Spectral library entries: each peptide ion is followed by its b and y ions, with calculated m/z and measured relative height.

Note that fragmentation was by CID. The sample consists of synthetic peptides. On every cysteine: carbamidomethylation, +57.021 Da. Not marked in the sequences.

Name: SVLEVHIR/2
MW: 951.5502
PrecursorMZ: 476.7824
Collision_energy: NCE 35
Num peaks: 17
175.1190 10 y1
187.1077 11 b2
262.6688 2 y4(2+)
288.2030 11 y2
300.1918 6 b3
327.1901 1 y5(2+)
383.7321 100 y6(2+)
389.7265 6 b7(2+)
425.2619 20 y3
429.2344 8 b4
433.2664 5 y7(2+)
524.3303 26 y4
528.3028 3 b5
653.3729 26 y5
665.3617 7 b6
766.4570 39 y6
778.4457 9 b7

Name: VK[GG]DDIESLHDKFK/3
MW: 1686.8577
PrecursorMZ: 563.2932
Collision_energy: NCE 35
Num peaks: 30
294.1812 10 y2
337.6847 17 y5(2+)
342.2136 19 b2
343.1794 3 b5(2+)
394.2267 5 y6(2+)
407.7007 1 b6(2+)
422.2762 19 y3
437.7427 52 y7(2+)
451.2167 2 b7(2+)
457.2405 12 b3
502.2640 10 y8(2+)
507.7588 3 b8(2+)
537.3031 23 y4
558.8060 1 y9(2+)
572.2675 14 b4
576.2882 10 b9(2+)
616.3195 20 y10(2+)
633.8017 40 b10(2+)
673.8329 90 y11(2+)
674.3621 100 y5
685.3515 18 b5
697.8492 24 b11(2+)
771.3834 34 b12(2+)
787.4461 31 y6
794.9019 54 y12(2+)
814.3941 20 b6
874.4781 14 y7
901.4261 12 b7
1003.5208 4 y8
1014.5102 10 b8

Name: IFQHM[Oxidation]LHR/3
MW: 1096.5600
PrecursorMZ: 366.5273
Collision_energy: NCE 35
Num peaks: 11
175.1190 3 y1
261.1598 10 b2
286.6523 3 y4(2+)
312.1779 2 y2
337.1600 2 b5(2+)
355.1818 10 y5(2+)
419.2111 26 y6(2+)
425.2619 2 y3
462.2314 3 b7(2+)
492.7452 100 y7(2+)
572.2973 1 y4

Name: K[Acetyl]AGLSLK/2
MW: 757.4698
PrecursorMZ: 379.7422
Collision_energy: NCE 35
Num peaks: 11
147.1128 10 y1
242.1499 28 b2
260.1969 7 y2
299.1714 10 b3
347.2289 15 y3
412.2554 5 b4
460.3130 4 y4
499.2875 6 b5
517.3344 100 y5
588.3715 22 y6
612.3715 7 b6

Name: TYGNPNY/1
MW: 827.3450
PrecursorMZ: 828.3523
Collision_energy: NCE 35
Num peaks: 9
265.1183 2 b2
296.1241 3 y2
393.1768 100 y3
436.1827 14 b4
507.2198 6 y4
533.2354 3 b5
564.2413 12 y5
647.2784 16 b6
727.3046 1 y6

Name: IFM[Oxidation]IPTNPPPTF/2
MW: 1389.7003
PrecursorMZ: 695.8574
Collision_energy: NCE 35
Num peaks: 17
261.1598 2 b2
267.1339 2 y2
364.1867 2 y3
408.1952 35 b3
461.2395 5 y4
521.2792 59 b4
558.2922 79 y5
618.3320 3 b5
672.3351 10 y6
719.3796 5 b6
773.3828 2 y7
833.4226 68 b7
870.4356 100 y8
930.4753 4 b8
983.5197 6 y9
1027.5281 2 b9
1225.6285 3 b11

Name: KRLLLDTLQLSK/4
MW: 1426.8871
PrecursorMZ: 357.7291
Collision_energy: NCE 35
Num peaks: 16
147.1128 1 y1
174.1181 1 y3(2+)
234.1448 4 y2
238.1474 8 y4(2+)
280.8482 16 b7(3+)
312.7314 4 b5(2+)
318.5429 4 b8(3+)
347.2289 28 y3
361.2291 11 b9(3+)
370.2449 1 b6(2+)
398.9238 3 b10(3+)
420.7687 100 b7(2+)
459.2687 3 y8(2+)
475.2875 41 y4
477.3108 70 b8(2+)
541.3400 7 b9(2+)

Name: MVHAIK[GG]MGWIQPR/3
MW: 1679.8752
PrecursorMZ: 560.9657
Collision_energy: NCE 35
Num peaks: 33
175.1190 8 y1
184.5912 3 b3(2+)
200.6188 2 y3(2+)
231.1162 8 b2
257.1608 4 y4(2+)
272.1717 25 y2
276.6518 4 b5(2+)
350.2005 10 y5(2+)
368.1751 14 b3
378.7112 2 y6(2+)
397.7207 12 b6(2+)
400.2303 44 y3
439.2122 24 b4
444.2314 11 y7(2+)
463.2410 33 b7(2+)
491.7517 33 b8(2+)
513.3143 80 y4
552.2963 100 b5
565.3004 3 y8(2+)
584.7913 47 b9(2+)
621.8424 14 y9(2+)
641.3334 52 b10(2+)
657.3610 25 y10(2+)
699.3937 33 y5
705.3627 32 b11(2+)
725.8904 46 y11(2+)
753.8890 3 b12(2+)
756.4152 52 y6
775.4246 19 y12(2+)
794.4341 10 b6
887.4556 21 y7
925.4746 5 b7
982.4961 4 b8